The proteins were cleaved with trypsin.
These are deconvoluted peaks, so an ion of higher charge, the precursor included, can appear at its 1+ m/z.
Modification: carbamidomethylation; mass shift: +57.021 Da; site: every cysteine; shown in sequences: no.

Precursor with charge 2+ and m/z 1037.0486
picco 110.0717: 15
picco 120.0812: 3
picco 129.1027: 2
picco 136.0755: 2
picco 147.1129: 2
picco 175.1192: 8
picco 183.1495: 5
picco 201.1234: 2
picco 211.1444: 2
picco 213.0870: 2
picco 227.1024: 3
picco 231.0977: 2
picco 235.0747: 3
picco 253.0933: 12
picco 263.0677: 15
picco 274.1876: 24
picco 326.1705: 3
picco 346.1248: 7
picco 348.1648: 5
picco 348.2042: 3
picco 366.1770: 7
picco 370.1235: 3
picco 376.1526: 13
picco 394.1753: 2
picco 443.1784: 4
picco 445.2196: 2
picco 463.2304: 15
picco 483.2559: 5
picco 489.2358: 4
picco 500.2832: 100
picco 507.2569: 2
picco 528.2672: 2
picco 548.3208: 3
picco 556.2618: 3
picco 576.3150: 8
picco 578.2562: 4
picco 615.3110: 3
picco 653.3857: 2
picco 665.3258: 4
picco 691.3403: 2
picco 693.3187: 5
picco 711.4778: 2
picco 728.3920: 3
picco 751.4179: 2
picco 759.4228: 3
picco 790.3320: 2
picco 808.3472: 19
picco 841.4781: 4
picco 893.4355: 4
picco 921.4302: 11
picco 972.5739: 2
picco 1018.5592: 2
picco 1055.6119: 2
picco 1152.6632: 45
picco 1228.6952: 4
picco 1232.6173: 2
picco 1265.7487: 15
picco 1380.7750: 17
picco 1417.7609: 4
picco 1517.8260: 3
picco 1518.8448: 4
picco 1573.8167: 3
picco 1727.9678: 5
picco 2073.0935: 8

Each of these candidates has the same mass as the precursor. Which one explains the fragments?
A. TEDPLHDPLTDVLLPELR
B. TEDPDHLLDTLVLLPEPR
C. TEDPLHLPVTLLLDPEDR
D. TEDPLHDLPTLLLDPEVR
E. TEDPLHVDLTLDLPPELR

Result: D, TEDPLHDLPTLLLDPEVR. Count of matched b and y ions: 14 for A, 9 for B, 10 for C, 22 for D and 11 for E.

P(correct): 99%
Fragment annotation: 175.1192 (y1 +R), 274.1876 (y2 +V), 500.2832 (y4 +PE), 615.3110 (y5 +D), 728.3920 (y6 +L), 841.4781 (y7 +L), 1055.6119 (y9 +TL), 1152.6632 (y10 +P), 1265.7487 (y11 +L), 1380.7750 (y12 +D), 1517.8260 (y13 +H), 759.4228 (y13^2), 1727.9678 (y15 +PL), 231.0977 (b2 +TE), 346.1248 (b3 +D), 443.1784 (b4 +P), 556.2618 (b5 +L), 693.3187 (b6 +H), 808.3472 (b7 +D), 921.4302 (b8 +L), 1232.6173 (b11 +PTL), 1573.8167 (b14 +LLD), 483.2559 (y4-NH3), 213.0870 (b2-H2O), 790.3320 (b7-H2O), 528.2672 (a5), 665.3258 (a6), 893.4355 (a8), 2073.0935 (precursor), 183.1495 (internal PL-CO), 211.1444 (internal PL), 227.1024 (internal PE), 253.0933 (internal HD), 326.1705 (internal DPL), 348.2042 (internal PLH), 366.1770 (internal LHD), 463.2304 (internal DPLH), 576.3150 (internal PLHDL), 653.3857 (internal PTLLLD), 110.0717 (H immonium)